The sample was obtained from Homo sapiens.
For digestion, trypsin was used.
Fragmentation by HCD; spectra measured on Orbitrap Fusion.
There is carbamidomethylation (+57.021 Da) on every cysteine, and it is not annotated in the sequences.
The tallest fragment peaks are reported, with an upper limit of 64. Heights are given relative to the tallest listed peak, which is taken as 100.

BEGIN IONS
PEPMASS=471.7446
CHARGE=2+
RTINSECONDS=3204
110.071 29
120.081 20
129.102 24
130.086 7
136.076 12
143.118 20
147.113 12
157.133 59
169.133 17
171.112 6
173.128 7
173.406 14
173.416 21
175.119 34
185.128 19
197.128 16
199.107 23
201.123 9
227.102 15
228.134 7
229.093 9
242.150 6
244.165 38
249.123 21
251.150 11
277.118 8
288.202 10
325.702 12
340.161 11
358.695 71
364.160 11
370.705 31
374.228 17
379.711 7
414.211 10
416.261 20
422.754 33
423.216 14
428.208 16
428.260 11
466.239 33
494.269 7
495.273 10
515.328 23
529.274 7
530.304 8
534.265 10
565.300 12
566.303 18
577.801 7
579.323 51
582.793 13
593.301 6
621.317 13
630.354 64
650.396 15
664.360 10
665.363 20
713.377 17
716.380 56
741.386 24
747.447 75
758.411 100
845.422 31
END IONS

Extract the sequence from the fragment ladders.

Precursor m/z 471.7446 at 2+ works out to 941.475 Da neutral mass.

y series, read from the C-terminus, starting from water plus a proton (19.018):
y1 175.119: +156.101 = R
y3 466.239: +291.120 = a gap consistent with Q + Y
y4 579.323: +113.084 = L/I
y5 716.380: +137.057 = H
y6 845.422: +129.042 = E
Remaining mass between the last y ion and MH+: 97.06 = P

b ions, from the N-terminus, starting at a proton (1.007):
b2 227.102: +226.095 = a gap consistent with E + P
b3 364.160: +137.058 = H

Putting the steps together: PEHL(291.120 Da)R. This is not a full sequence. Any L could be I.

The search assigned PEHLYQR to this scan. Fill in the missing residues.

YQ weighs 291.122, for the gap of 291.120.
Its calculated mass is 941.472 Da, and the precursor gives 941.475.

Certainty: fairly confident, 95%
Marked peaks: 358.695 is y5²⁺, 716.380 is y5, 579.323 is y4, 175.119 is y1, 466.239 is y3, 845.422 is y6, 110.071 is Imm-H, 199.107 is a2, 227.102 is b2, 423.216 is y6²⁺, 136.076 is Imm-Y, 364.160 is b3, 414.211 is y6-H2O²⁺